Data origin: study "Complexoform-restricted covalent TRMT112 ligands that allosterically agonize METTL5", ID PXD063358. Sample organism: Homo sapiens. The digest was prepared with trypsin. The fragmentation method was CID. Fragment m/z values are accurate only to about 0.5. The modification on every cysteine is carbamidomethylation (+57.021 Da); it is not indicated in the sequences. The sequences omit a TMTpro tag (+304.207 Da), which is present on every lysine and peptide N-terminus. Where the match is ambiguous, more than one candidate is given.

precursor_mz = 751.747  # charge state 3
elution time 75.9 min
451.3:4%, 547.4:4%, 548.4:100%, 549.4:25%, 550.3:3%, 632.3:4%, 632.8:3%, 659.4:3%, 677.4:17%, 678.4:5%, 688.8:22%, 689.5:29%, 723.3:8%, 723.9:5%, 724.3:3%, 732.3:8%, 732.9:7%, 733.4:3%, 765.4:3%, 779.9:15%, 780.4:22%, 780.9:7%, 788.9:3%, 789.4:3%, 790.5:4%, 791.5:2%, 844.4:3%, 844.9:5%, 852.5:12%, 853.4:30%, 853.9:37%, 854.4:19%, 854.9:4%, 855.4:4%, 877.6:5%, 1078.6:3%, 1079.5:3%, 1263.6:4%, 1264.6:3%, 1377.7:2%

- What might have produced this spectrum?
  1. ALM(ox)ESPEGQLSLEPK (0.99)

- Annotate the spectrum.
  451.3 → y1
548.4 → y2
549.4 → y2 isotope
632.3 → b9++
659.4 → y3-H2O
677.4 → y3
678.4 → y3 isotope
688.8 → b10++
723.3 → b11-H2O++
732.3 → b11++
765.4 → b4
779.9 → b12-H2O++
788.9 → b12++
790.5 → y4
791.5 → y4 isotope
844.4 → b13-H2O++
852.5 → b5
853.4 → b13++
877.6 → y5
1078.6 → b7
1079.5 → b7 isotope
1263.6 → b9
1264.6 → b9 isotope